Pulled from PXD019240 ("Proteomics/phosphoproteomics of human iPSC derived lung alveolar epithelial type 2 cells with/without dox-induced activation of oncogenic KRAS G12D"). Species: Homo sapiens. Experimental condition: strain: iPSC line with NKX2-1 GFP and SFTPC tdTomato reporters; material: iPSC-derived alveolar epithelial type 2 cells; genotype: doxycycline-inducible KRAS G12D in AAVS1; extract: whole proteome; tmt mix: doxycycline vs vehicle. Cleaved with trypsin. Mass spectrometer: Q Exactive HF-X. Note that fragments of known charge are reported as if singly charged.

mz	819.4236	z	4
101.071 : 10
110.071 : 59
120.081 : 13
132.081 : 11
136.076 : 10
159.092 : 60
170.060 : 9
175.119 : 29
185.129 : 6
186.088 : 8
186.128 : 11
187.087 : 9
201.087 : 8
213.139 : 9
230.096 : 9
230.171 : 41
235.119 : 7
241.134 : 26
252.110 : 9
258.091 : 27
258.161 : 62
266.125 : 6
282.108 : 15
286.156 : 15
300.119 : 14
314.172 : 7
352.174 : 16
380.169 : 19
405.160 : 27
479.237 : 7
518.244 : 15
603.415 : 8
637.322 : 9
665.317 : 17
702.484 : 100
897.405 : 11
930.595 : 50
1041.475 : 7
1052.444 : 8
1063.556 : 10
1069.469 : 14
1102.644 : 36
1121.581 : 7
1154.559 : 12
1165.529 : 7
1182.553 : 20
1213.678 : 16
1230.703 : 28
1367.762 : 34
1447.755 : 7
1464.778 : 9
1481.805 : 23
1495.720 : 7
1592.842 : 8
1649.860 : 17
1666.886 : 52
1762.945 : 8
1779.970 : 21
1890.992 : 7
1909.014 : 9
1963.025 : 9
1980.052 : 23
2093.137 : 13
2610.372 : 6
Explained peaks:
175.12	y1
603.42	y3
702.48	y4
930.60	y6
1102.64	y8
1230.70	y9
1367.76	y10
1481.81	y11
1666.89	y13
1779.97	y14
1909.01	y15
1980.05	y16
2093.14	y17
2610.37	y21
286.16	b2
665.32	b6
1069.47	b9
1182.55	b10
1495.72	b13
1213.68	y9-NH3
1464.78	y11-NH3
1592.84	y12-NH3
1649.86	y13-NH3
1762.95	y14-NH3
1890.99	y15-H2O
1963.03	y16-NH3
1052.44	b9-NH3
1165.53	b10-NH3
258.16	a2
637.32	a6
1041.48	a9
1154.56	a10
185.13	int(IA)
186.09	int(GQ)
201.09	int(AE)
230.10	int(PC[+57.0215]-CO)
235.12	int(HP)
252.11	int(NH)
258.09	int(PC[+57.0215])
266.13	int(QH)
314.17	int(IAE)
380.17	int(QNH)
405.16	int(PC[+57.0215]F)
518.24	int(PC[+57.0215]FI)
101.07	imm Q
110.07	imm H
120.08	imm F
159.09	imm W
230.17	cleaved tag
Plausible peptides:
- WVGGQHPC[+57.0215]FIIAEIGQNHQGDLDVAK[+229.1629]R | confident
Elemental formula: C142[13C]4H225N42[15N]O41S
Monoisotopic mass: 3273.6668 Da
Precursor mass error: -0.5 ppm
Share of listed intensity explained: 86%
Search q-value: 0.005
From protein: N-acetylneuraminate-9-phosphate synthase (NANS, Q9NR45)
Residues: 12-38
Observed mass: 3273.665 Da